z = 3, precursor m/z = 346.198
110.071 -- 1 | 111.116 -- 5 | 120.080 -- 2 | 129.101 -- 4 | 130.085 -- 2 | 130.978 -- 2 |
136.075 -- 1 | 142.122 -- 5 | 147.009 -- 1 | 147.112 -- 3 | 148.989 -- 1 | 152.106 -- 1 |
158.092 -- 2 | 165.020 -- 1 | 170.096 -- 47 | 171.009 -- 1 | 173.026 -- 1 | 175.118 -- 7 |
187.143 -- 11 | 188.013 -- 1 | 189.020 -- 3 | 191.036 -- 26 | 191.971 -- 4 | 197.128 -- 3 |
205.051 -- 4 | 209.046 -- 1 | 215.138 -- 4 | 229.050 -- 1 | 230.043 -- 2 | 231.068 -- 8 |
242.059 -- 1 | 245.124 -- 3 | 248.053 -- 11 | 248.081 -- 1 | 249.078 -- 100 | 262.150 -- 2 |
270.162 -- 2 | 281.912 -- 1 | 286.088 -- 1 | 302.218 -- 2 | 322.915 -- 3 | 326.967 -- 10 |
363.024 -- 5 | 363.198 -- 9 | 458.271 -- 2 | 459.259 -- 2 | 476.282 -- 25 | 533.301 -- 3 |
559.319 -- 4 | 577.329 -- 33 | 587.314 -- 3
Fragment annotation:
* 476.282 = b4
* 175.118 = y1
* 245.124 = y2-NH3
* 587.314 = b5-H2O
* 158.092 = y1-NH3
* 458.271 = b4-H2O
* 459.259 = b4-NH3
* 120.080 = Imm-F
* 262.150 = y2
Proposed peptide: KLFSELGSR (very likely, 90%)
PTMs: none | Formula: C46H77N13O14 | Intensity explained: 13% | Cleavages seen: 3 of 8 | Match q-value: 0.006 | Protein match: Protein FAM3A (FAM3A, P98173) | Organism: Homo sapiens | Observed mass: 1035.572 Da | Residues whose order the peaks leave open: K1-S4, E5-G7

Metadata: The sample material stems from Homo sapiens. Cell lysates digested with Lys-C/trypsin using phase-transfer surfactant protocol, peptides fractionated into eight SCX-StageTip fractions, desalted; nanoLC C18 (acetic acid/ACN gradient) on Orbitrap Fusion Lumos, HCD data-dependent MS2. Sample conditions: material: cultured cells; health: non-small cell lung cancer; strain: VMRC-LCD; extract: tryptic peptides, SCX-StageTip fractionated. The proteins underwent trypsin digestion. Tandem mass spectra were obtained on Orbitrap Fusion Lumos.